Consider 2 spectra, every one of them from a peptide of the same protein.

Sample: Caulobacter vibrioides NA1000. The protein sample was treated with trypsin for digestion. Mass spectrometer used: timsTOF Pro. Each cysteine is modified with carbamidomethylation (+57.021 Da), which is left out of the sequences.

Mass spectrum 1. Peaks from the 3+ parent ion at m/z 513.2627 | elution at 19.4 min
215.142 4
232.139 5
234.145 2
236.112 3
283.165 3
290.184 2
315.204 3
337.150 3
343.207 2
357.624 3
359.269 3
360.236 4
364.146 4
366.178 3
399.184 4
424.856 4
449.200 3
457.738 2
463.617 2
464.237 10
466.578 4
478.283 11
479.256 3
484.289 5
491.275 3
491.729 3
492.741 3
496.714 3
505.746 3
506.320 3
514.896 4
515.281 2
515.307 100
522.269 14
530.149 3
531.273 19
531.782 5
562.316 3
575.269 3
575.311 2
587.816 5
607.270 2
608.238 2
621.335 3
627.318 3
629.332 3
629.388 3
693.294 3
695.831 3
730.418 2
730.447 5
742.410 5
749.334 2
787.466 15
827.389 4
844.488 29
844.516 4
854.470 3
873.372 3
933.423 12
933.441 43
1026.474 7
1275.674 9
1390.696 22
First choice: FDTIKPSEEMKGR 99%
Peak annotations:
232.139	y2
343.207	y3-NH3
360.236	y3
364.146	b3
366.178	y6-H2O^2+
464.237	y12^3+
491.275	y4
522.269	y9-H2O^2+
531.273	y9^2+
587.816	y10^2+
629.332	y11-H2O^2+
933.441	y8
1275.674	y11
1390.696	y12

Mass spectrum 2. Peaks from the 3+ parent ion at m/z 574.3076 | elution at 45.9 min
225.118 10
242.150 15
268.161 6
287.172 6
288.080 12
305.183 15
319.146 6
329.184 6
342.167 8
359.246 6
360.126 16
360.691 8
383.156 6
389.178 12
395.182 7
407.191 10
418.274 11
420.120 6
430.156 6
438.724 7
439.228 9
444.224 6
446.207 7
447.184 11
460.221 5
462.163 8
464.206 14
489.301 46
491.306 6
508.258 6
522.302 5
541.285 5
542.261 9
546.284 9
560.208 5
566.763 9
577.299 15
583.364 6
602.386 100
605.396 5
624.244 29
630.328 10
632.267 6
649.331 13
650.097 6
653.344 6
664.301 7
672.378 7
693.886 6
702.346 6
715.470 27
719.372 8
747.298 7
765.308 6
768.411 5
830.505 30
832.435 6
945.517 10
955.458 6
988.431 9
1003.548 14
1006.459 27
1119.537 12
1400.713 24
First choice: LQSTFAAGDDILALSAK 99%
Peak annotations:
242.150	b2
287.172	y3-H2O
305.183	y3
329.184	b3
407.191	internal STFA
418.274	y4
489.301	y5
577.299	b5
602.386	y6
630.328	b6-H2O
702.346	b7-NH3
715.470	y7
719.372	b7
830.505	y8
945.517	y9
988.431	b10-H2O
1006.459	b10
1119.537	b11

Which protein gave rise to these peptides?
TonB-dependent receptor (CCNA_02048, A0A0H3C9P0).

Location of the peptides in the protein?
LQSTFAAGDDILALSAK (67-83), FDTIKPSEEMKGR (165-177).

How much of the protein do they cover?
That is 30 of 726 residues, so 4%.